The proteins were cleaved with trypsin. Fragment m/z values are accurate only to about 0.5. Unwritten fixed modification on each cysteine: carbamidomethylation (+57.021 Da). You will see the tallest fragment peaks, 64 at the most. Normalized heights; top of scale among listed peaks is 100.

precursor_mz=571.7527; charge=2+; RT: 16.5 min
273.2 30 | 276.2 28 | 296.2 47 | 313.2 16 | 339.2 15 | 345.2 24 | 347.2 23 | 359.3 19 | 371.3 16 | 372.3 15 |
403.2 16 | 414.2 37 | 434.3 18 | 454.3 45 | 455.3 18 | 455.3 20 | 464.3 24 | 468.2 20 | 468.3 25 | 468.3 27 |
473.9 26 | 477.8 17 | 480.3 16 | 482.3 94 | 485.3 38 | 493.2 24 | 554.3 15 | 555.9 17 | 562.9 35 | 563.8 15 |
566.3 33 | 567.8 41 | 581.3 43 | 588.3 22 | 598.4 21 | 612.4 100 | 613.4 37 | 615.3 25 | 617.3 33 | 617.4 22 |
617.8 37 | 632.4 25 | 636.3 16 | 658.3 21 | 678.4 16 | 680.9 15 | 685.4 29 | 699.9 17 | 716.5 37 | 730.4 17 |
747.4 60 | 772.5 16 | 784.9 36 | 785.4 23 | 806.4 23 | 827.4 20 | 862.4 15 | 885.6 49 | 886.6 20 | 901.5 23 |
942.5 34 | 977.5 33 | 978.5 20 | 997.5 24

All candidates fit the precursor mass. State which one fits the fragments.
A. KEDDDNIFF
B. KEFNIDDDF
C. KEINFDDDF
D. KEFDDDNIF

Option C: KEINFDDDF.

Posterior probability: 99%
Ions assigned: b3 371.3, b4-NH3 468.3, b4 485.3, y4-H2O 493.2, p-H2O++ 562.9, b5-NH3 615.3, b5 632.4, y5 658.3, b6-NH3 730.4, b6 747.4, y6 772.5, b7 862.4, y7 885.6, y7 isotope 886.6, b8 977.5, b8 isotope 978.5